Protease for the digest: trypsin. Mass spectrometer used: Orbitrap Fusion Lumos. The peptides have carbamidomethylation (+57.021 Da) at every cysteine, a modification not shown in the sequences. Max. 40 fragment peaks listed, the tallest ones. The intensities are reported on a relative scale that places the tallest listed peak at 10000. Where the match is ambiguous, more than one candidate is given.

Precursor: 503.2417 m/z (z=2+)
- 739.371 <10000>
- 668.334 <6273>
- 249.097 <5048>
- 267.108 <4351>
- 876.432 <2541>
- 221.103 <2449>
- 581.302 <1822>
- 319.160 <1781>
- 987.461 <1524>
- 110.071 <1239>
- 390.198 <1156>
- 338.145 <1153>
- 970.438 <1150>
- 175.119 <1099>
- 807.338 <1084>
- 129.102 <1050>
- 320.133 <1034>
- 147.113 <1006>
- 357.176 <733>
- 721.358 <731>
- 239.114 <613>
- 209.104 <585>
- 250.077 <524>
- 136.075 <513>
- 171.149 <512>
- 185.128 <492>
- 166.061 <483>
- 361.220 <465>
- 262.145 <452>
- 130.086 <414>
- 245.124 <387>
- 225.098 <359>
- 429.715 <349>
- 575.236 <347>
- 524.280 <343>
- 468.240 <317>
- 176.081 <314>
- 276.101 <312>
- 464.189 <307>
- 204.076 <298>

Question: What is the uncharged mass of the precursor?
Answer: Using (m/z − 1.00728) × 2, the mass is 1004.469 Da.

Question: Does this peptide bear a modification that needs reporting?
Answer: No modification to report.

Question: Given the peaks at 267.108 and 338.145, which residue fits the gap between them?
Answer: The match is alanine (A): gap 71.037, residue mass 71.037.

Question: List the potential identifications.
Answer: EHASGYVSR - almost certain

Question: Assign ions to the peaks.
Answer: {"imm H": 110.07, "imm Y": 136.08, "y1": 175.12, "int. HA": 209.10, "a2": 239.11, "y2-NH3": 245.12, "b2-H2O": 249.10, "b2": 267.11, "b3-H2O": 320.13, "b3": 338.15, "y3": 361.22, "y8-H2O 2+": 429.72, "b5-H2O": 464.19, "y4": 524.28, "y5": 581.30, "y6": 668.33, "y7-H2O": 721.36, "y7": 739.37, "y8": 876.43}

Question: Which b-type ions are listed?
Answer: b2 and b3.

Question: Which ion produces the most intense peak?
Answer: m/z 739.371: y7, the last 7 residues (ASGYVSR), charge 1+.

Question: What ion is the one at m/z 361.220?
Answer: The peak at m/z 361.220 comes from y3, that is, the last 3 residues (VSR), charge 1+.